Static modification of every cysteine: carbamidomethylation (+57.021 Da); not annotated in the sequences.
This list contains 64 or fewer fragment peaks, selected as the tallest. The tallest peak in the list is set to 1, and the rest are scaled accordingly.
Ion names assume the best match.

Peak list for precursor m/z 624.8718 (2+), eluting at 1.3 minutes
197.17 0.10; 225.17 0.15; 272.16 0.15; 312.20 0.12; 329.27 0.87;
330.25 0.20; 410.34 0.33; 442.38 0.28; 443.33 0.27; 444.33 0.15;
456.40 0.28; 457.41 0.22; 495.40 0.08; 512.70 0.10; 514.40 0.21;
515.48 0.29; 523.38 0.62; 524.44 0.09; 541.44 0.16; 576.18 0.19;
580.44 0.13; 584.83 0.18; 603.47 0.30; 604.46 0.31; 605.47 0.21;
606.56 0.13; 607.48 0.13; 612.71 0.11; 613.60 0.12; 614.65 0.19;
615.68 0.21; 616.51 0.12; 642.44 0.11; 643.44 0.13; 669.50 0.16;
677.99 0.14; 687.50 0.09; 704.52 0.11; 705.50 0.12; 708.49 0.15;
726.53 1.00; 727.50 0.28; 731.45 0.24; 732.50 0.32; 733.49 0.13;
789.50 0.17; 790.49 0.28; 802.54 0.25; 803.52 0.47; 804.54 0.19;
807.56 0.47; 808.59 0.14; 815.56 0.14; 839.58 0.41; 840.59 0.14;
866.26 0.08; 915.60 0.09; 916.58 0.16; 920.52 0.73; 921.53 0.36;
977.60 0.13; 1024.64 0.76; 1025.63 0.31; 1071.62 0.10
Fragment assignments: a2 at 197.17 | b2 at 225.17 | y2 at 272.16 | y3-NH3 at 312.20 | y3 at 329.27 | b4 at 410.34 | y4 at 442.38 | a5 at 495.40 | b5 at 523.38 | y5 at 541.44 | b6 at 580.44 | y6 at 669.50 | b7 at 708.49 | y7 at 726.53 | y7+i at 727.50 | b8-H2O at 789.50 | b8-NH3 at 790.49 | b8 at 807.56 | b8+i at 808.59 | y8 at 839.58 | y8+i at 840.59 | b9 at 920.52 | b9+i at 921.53 | b10 at 977.60 | y10 at 1024.64 | y10+i at 1025.63
Peptide call: [+26.0157]-VVGQLGQVLGPR
Confidence: fairly confident
Mass error: -4.8 ppm; Matched intensity: 55%; Bonds covered: 8 of 11; Order not fixed by the main ion series: V1-V2, G3-Q4, P11-R12

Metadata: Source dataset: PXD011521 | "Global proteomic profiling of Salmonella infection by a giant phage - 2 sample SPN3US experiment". The proteins had been digested by trypsin. The instrument in this experiment was LTQ Orbitrap Velos. Fragments were measured at unit resolution, so match them within 0.5 m/z.